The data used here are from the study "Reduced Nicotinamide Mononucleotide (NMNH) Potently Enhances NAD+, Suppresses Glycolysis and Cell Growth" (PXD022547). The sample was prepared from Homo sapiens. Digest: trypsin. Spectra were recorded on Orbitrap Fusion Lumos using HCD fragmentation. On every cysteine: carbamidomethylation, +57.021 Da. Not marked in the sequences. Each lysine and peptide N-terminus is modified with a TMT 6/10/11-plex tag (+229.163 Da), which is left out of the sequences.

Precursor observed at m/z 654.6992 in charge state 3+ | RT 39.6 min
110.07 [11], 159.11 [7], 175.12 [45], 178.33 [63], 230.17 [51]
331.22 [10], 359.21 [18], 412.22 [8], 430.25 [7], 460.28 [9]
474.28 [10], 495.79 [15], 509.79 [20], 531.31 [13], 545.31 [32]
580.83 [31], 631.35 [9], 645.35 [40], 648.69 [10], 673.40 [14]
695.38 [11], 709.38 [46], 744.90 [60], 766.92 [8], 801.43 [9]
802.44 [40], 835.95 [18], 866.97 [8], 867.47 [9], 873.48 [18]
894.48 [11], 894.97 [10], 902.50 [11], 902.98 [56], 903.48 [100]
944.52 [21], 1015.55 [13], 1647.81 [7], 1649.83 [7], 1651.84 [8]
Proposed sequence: EACKAAAEQAISVR [99%]
Formula: C77[13C]8H146N22[15N]2O26S
Calculated monoisotopic mass: 1961.0770 Da
Protein: Exosome complex component 10 (EXOSC10, Q01780)
Position in protein: 755-768
Neutral mass: 1961.076 Da
What each peak is:
- y1, 175.12
- cleaved tag, 230.17
- a1, 331.22
- b1, 359.21
- b2, 430.25
- b4++, 474.28
- b5++, 509.79
- b6++, 545.31
- b7++, 580.83
- b8++, 645.35
- prec-H2O+++, 648.69
- y6, 673.40
- b9++, 709.38
- b10++, 744.90
- y12++, 766.92
- b11++, 801.43
- y7, 802.44
- b12-H2O++, 835.95
- y8, 873.48
- b13++, 894.48
- y9, 944.52
- y10, 1015.55